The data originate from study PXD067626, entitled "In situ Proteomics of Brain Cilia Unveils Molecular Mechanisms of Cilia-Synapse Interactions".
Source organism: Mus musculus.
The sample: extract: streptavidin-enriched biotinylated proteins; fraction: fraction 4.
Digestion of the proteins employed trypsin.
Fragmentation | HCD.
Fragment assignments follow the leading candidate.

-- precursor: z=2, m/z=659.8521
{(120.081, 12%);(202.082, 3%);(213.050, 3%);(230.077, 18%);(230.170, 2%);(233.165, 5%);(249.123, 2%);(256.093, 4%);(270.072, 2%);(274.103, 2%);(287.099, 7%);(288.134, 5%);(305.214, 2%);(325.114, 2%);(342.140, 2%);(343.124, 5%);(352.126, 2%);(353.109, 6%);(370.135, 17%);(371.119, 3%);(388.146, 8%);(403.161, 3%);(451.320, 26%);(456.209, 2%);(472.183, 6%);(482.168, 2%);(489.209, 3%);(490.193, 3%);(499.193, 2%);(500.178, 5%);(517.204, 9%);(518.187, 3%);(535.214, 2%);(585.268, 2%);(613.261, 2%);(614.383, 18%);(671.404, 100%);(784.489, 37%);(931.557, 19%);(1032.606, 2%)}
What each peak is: 451.32 -> y1; 614.38 -> y2; 671.40 -> y3; 784.49 -> y4; 931.56 -> y5; 1032.61 -> y6; 230.08 -> b2; 287.10 -> b3; 388.15 -> b4; 535.21 -> b5; 213.05 -> b2-NH3; 270.07 -> b3-NH3; 370.14 -> b4-H2O; 371.12 -> b4-NH3; 517.20 -> b5-H2O; 518.19 -> b5-NH3; 202.08 -> a2; 249.12 -> internal TF; 256.09 -> internal DGT-H2O; 274.10 -> internal DGT; 120.08 -> imm. F; 305.21 -> whole tag
What it could be:
1) NDGTFIGYK[TMTpro] | firm, 99%
Mods: a TMTpro tag on K9; Formula: C54[13C]7H92N12[15N]2O18; Error: +0.5 ppm; Cleavages seen: 7 of 8; Protein: RAC-alpha serine/threonine-protein kinase (Akt1, P31750); Residues: 31-39; Taxon: Mus musculus; Observed mass: 1317.690 Da; Order not fixed by the main ion series: N1-D2